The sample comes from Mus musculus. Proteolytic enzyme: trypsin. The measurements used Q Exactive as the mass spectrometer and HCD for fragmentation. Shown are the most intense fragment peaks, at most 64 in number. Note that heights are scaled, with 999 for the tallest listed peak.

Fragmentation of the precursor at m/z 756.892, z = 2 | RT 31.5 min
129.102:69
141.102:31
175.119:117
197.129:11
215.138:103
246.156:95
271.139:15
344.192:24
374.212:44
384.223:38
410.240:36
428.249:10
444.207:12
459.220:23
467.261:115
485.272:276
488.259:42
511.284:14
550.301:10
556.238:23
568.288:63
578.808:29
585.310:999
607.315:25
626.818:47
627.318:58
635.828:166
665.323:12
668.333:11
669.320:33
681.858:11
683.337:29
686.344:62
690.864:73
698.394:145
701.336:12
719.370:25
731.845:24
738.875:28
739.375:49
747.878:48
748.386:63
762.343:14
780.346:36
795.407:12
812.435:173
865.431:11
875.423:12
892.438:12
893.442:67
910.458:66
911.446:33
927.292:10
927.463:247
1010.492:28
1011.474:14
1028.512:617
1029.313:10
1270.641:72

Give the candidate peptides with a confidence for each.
{"ELK[+114.0429]TDNLPNQAR": "99%"}

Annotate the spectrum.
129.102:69 [?]
141.102:31 [?]
175.119:117 [y1+]
197.129:11 [?]
215.138:103 [a2+]
246.156:95 [y2+]
271.139:15 [?]
344.192:24 [internal-K[+114.0429]T]
374.212:44 [y3+]
384.223:38 [?]
410.240:36 [?]
428.249:10 [?]
444.207:12 [internal-TDNL]
459.220:23 [internal-K[+114.0429]TD]
467.261:115 [b3-H2O+]
485.272:276 [b3+]
488.259:42 [y4+]
511.284:14 [?]
550.301:10 [?]
556.238:23 [?]
568.288:63 [y5-NH3+]
578.808:29 [?]
585.310:999 [y5+]
607.315:25 [?]
626.818:47 [y10-H2O++]
627.318:58 [y10-NH3++]
635.828:166 [y10++]
665.323:12 [?]
668.333:11 [?]
669.320:33 [?]
681.858:11 [?]
683.337:29 [b5-H2O+]
686.344:62 [?]
690.864:73 [?]
698.394:145 [y6+]
701.336:12 [?]
719.370:25 [?]
731.845:24 [?]
738.875:28 [?]
739.375:49 [?]
747.878:48 [?]
748.386:63 [?]
762.343:14 [?]
780.346:36 [?]
795.407:12 [y7-NH3+]
812.435:173 [y7+]
865.431:11 [?]
875.423:12 [?]
892.438:12 [?]
893.442:67 [?]
910.458:66 [b7-H2O+]
911.446:33 [b7-NH3+]
927.292:10 [?]
927.463:247 [y8+]
1010.492:28 [y9-H2O+]
1011.474:14 [?]
1028.512:617 [y9+]
1029.313:10 [?]
1270.641:72 [y10+]

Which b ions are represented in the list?
b3.

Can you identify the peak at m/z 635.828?
You are looking at y10++ at m/z 635.828, which corresponds to the last 10 residues (KTDNLPNQAR), charge 2+.